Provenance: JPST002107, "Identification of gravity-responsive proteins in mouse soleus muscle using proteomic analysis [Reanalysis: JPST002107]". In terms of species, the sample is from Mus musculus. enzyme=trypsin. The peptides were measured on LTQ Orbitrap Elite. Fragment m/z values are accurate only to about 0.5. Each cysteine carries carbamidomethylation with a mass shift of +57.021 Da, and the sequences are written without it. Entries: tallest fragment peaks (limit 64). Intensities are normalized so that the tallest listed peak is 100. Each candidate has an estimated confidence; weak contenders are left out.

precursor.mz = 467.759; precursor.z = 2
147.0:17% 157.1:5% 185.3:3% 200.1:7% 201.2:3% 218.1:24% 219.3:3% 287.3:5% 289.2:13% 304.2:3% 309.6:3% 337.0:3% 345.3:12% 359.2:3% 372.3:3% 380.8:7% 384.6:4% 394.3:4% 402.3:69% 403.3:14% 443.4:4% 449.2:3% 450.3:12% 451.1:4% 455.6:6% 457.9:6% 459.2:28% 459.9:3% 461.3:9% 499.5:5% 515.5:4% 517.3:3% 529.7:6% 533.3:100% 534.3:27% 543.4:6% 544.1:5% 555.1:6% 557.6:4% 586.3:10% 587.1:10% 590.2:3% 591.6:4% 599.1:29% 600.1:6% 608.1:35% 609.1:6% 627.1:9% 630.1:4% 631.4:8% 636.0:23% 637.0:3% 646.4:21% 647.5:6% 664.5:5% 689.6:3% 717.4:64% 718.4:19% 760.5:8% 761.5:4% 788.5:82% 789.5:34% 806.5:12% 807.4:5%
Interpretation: FRNDIAAK
Estimated confidence: 99%
Mods: none
Chemical formula: C41H67N13O12
Share of listed intensity explained: 60%
Cleavages seen: 6 of 7
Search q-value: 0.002
Observed mass: 933.503 Da
Peptide ends: one end was not made by the enzyme
Residues whose order the peaks leave open: F1-R2
Fragment matches: {"y1+": 147.0, "y2+": 218.1, "b2-NH3+": 287.3, "y3+": 289.2, "b2+": 304.2, "y4+": 402.3, "y4+ isotope": 403.3, "y5+": 517.3, "b4+": 533.3, "b4+ isotope": 534.3, "y6+": 631.4, "b5+": 646.4, "b5+ isotope": 647.5, "b6+": 717.4, "b6+ isotope": 718.4, "a7+": 760.5, "b7+": 788.5, "b7+ isotope": 789.5}